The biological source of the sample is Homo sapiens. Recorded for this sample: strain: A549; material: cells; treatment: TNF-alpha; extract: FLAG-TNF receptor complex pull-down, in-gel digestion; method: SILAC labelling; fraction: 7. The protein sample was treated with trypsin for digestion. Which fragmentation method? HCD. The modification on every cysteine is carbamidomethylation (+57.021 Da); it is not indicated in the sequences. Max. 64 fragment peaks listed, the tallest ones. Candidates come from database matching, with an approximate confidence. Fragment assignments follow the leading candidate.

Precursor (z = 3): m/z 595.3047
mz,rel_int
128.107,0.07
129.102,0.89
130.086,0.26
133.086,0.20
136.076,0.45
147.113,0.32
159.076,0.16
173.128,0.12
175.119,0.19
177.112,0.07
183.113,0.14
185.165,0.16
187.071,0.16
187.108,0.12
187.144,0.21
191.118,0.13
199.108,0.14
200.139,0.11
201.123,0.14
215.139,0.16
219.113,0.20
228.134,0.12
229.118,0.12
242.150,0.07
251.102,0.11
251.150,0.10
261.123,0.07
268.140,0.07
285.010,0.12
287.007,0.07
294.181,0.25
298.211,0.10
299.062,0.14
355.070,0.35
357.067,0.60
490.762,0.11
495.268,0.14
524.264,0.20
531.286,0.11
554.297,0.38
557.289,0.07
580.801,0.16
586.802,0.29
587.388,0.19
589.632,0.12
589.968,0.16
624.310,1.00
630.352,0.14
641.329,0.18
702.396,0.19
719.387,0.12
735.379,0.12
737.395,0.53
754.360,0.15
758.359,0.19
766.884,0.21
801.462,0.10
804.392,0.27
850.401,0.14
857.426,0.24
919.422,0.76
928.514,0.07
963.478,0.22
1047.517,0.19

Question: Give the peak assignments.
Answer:
147.113 y1
294.181 y2
554.297 y4
641.329 y5
804.392 y6
919.422 y7
1047.517 y8
524.264 y8 2+
580.801 y9 2+
495.268 b4
624.310 b5
737.395 b6
490.762 b8 2+
129.102 y1-H2O
130.086 y1-NH3
719.387 b6-H2O
589.632 parent-NH3 3+
251.102 int YS
261.123 int PY
136.076 imm(Y)
589.968 parent-NH3 3+ isotope

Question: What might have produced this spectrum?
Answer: [Acetyl]-QRPAEIKDYSPYFK
Match confidence: 99%

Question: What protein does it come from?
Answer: Keratin, type I cytoskeletal 14 (KRT14, P02533), residues 154 to 167.

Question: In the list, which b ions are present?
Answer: b4, b5, b6 and b8.

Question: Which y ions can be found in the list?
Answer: y1, y2, y4, y5, y6, y7, y8 and y9.

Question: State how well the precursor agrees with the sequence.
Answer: Using the theoretical m/z of 595.3053, one obtains an error of -1.0 ppm.